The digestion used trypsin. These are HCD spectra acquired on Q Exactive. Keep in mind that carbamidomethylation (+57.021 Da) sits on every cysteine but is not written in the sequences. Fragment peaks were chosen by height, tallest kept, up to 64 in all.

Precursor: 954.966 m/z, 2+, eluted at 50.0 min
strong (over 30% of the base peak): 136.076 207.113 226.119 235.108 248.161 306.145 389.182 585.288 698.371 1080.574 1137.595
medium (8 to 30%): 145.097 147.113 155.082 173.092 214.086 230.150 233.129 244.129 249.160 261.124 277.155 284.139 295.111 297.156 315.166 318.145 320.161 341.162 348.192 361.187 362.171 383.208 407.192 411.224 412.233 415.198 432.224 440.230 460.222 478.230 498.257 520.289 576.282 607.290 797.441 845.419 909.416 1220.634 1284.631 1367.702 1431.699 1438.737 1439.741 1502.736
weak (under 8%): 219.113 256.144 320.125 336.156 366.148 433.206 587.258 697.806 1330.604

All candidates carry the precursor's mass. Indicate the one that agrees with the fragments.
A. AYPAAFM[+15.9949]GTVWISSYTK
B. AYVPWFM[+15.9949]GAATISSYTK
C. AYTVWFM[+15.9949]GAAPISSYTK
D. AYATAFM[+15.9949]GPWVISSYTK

D fits best. A count of matched b and y ions gives 7 for A, 7 for B, 8 for C and 16 for D.

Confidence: 99%
Matched peaks:
136.076,immonium Y
145.097,internal AT-CO
147.113,y1
155.082,internal GP
173.092,internal AT
207.113,a2
219.113,internal AF
226.119,internal ATA-H2O
230.150,y2-H2O
235.108,b2
244.129,internal ATA
248.161,y2
256.144,internal PW-CO
284.139,internal PW
295.111,internal FM[+15.9949]
306.145,b3
318.145,internal YAT-H2O
320.161,internal TAF
336.156,internal YAT
341.162,internal GPW
366.148,internal AFM[+15.9949]
383.208,internal PWV
389.182,b4-H2O
407.192,b4
411.224,y3
440.230,internal GPWV
460.222,b5-H2O
478.230,b5
498.257,y4
585.288,y5
607.290,b6-H2O
698.371,y6
797.441,y7
1080.574,y9
1137.595,y10
1220.634,y11-CH4SO
1284.631,y11
1367.702,y12-CH4SO
1431.699,y12
1438.737,y13-CH4SO
1439.741,y13-CH4SO iso1
1502.736,y13